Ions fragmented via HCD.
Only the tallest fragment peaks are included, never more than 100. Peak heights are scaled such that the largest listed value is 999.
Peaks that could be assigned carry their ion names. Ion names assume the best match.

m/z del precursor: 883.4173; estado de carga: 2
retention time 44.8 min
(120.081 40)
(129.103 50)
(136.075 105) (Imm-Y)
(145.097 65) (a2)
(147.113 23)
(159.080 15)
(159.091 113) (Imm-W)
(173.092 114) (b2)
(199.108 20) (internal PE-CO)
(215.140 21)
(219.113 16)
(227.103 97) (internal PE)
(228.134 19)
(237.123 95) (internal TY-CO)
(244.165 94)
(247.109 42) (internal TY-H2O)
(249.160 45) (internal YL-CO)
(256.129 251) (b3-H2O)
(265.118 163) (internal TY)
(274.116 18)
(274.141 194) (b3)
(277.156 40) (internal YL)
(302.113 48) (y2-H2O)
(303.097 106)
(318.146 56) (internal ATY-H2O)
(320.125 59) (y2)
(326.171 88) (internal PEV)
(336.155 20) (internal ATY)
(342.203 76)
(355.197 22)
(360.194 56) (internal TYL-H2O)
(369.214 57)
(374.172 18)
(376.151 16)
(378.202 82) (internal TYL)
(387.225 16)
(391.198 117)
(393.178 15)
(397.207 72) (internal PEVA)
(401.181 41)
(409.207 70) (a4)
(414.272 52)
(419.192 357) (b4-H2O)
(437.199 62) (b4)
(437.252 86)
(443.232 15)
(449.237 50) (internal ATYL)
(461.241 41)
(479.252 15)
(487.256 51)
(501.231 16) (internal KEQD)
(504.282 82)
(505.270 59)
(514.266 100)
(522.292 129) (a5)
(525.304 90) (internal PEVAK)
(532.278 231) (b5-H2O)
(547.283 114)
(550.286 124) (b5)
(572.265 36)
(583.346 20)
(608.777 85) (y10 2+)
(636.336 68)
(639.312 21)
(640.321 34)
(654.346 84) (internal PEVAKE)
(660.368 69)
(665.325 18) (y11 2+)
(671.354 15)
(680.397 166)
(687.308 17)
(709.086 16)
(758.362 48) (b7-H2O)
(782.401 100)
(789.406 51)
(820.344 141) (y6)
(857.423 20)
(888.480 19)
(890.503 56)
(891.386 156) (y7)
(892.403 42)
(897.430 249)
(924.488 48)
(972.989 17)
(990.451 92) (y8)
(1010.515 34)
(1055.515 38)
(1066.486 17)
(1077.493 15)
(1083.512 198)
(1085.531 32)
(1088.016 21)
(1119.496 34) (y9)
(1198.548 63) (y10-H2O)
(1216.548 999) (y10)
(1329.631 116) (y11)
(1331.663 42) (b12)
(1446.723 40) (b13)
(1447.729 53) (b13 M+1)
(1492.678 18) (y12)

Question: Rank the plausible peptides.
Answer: TATYLPEVAKEQDWD (99%)

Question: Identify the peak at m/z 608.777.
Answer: The signal at m/z 608.777 corresponds to y10 2+, namely the last 10 residues (PEVAKEQDWD), charge 2+.

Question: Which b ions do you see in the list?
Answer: b2, b3, b4, b5, b12 and b13.